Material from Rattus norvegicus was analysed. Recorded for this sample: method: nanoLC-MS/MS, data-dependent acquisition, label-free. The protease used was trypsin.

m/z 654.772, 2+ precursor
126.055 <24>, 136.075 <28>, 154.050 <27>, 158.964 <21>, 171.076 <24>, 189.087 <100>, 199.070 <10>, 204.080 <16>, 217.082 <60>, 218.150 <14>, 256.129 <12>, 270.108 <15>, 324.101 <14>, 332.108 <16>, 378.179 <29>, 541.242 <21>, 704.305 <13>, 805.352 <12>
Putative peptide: SEDTATYYC[Carbamidomethyl]AK
Confidence in the match: almost certain, 99%
Mods: carbamidomethylation on C9; Formula: C55H81N13O22S; Explained intensity: 69%; Bond coverage: 7 of 10; Residues the ladder does not order: S1-E2, T4-A5, A10-K11
Assigned peaks: 218.15 (y(2)+), 378.18 (y(3)+), 541.24 (y(4)+), 704.31 (y(5)+), 805.35 (y(6)+), 217.08 (b(2)+), 332.11 (b(3)+), 199.07 (b(2)-H2O+), 189.09 (a(2)+), 324.10 (internal-YC[Carbamidomethyl]), 136.08 (Imm-Y)